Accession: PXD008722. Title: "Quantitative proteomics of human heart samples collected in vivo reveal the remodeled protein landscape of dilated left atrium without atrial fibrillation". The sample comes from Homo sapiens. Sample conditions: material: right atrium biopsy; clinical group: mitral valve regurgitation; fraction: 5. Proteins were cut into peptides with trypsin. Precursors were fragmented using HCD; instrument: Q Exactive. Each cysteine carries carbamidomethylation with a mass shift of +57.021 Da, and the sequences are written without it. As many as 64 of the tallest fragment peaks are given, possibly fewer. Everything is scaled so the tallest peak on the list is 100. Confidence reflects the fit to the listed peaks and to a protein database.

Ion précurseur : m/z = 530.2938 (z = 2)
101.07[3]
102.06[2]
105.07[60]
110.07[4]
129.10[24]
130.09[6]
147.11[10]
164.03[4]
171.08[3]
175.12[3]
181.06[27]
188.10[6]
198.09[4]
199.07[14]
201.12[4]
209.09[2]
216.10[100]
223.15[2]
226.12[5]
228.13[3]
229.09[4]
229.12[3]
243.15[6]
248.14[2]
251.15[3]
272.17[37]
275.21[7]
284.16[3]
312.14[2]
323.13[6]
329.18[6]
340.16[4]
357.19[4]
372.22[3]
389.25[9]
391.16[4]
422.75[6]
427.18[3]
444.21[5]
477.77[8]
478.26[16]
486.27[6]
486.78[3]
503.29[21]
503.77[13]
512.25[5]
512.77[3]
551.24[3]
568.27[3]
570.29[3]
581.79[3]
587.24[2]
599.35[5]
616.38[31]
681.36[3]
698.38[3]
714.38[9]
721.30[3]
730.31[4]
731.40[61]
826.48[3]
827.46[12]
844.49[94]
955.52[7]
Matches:
  SQLDINNKK [99%]
Formula: C44H78N14O16
Precursor mass error: +1.0 ppm
Cleavages seen: 8 of 8
Source protein: Dynamin-1-like protein (DNM1L, O00429)
Species: Homo sapiens
Measured neutral mass: 1058.573 Da
Residues the ladder does not order: none
Ion assignments: [(147.11, "y1"), (275.21, "y2"), (389.25, "y3"), (503.29, "y4"), (616.38, "y5"), (731.40, "y6"), (844.49, "y7"), (422.75, "y7^2+"), (486.78, "y8^2+"), (216.10, "b2"), (329.18, "b3"), (444.21, "b4"), (129.10, "y1-H2O"), (130.09, "y1-NH3"), (372.22, "y3-NH3"), (486.27, "y4-NH3"), (599.35, "y5-NH3"), (714.38, "y6-NH3"), (826.48, "y7-H2O"), (827.46, "y7-NH3"), (955.52, "y8-NH3"), (477.77, "y8-H2O^2+"), (478.26, "y8-NH3^2+"), (198.09, "b2-H2O"), (199.07, "b2-NH3"), (427.18, "b4-NH3"), (188.10, "a2"), (201.12, "int LD-CO"), (228.13, "int IN"), (229.09, "int NN"), (229.12, "int LD"), (243.15, "int NK"), (357.19, "int NNK"), (101.07, "imm. Q")]